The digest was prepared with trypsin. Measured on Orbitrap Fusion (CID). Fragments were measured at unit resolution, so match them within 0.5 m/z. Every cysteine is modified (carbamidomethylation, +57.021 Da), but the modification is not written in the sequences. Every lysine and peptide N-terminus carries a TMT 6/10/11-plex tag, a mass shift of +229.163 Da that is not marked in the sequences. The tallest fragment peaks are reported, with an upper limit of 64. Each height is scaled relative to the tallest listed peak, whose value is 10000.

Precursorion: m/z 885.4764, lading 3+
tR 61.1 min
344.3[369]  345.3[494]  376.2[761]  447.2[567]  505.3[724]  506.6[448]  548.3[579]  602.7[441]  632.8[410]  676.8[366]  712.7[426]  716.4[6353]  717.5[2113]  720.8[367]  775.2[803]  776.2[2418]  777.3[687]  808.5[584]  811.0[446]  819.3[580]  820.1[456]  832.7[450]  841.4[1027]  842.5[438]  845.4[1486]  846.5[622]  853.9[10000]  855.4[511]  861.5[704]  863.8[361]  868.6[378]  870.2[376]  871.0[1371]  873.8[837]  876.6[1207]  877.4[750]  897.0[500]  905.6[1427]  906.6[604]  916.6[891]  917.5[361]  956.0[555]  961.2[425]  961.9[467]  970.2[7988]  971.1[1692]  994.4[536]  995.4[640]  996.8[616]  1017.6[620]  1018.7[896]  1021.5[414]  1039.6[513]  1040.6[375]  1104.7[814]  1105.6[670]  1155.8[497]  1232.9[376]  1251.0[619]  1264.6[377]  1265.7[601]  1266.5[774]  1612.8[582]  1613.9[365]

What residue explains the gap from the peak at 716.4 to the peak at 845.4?
Observed 129.0, residue mass 129.0, matched to glutamate (E).

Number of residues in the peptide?
22 residues.

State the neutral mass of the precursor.
(m/z − 1.00728) × 3 = 2653.407 Da.

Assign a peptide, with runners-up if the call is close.
DRTPAAPTPQSAQSTAEPATAK (prob. 99%)

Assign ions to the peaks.
ion	m/z
y1	376.2
y2	447.2
y3	548.3
y5	716.4
y6	845.4
y7	916.6
y8	1017.6
y14++	808.5
y21++	1155.8
b1	345.3
b6	841.4
b8	1039.6
b10	1264.6
b10++	632.8
b13++	776.2
b14++	819.3
b15++	870.2
b16++	905.6
b17++	970.2
b18++	1018.7
b8-H2O	1021.5
y9 or b20++	1104.7
y5 isotope	717.5
b6 isotope	842.5
y6 isotope	846.5
y7 isotope	917.5
b8 isotope	1040.6

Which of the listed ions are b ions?
b1, b6, b8, b10, b13, b14, b15, b16, b17 and b18.